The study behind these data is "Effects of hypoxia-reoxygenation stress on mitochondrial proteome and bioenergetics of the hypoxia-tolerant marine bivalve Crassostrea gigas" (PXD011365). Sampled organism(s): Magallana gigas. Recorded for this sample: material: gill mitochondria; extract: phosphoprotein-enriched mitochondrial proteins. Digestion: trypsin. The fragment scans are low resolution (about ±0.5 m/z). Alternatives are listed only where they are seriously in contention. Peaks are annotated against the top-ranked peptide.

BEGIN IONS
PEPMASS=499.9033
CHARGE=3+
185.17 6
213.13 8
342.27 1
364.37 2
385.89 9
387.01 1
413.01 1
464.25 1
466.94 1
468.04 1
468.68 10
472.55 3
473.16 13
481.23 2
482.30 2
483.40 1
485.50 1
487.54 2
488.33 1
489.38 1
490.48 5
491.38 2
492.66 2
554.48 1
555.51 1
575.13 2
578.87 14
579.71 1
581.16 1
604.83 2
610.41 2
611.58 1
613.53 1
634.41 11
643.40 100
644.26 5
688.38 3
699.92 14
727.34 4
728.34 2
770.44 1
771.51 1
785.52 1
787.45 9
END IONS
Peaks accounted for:
y7^2: 492.66
y9^2: 578.87
y11^2: 699.92
b2: 213.13
y10-18^2: 634.41
a2: 185.17
y10^2 or b6: 643.40
Best candidate: VLEGDEELDHWR, probability 0.99
Chemical formula: C65H96N18O23 | Theoretical neutral mass: 1496.6896 Da | Intensity explained: 62% | Backbone bonds with an ion: 4 of 11 | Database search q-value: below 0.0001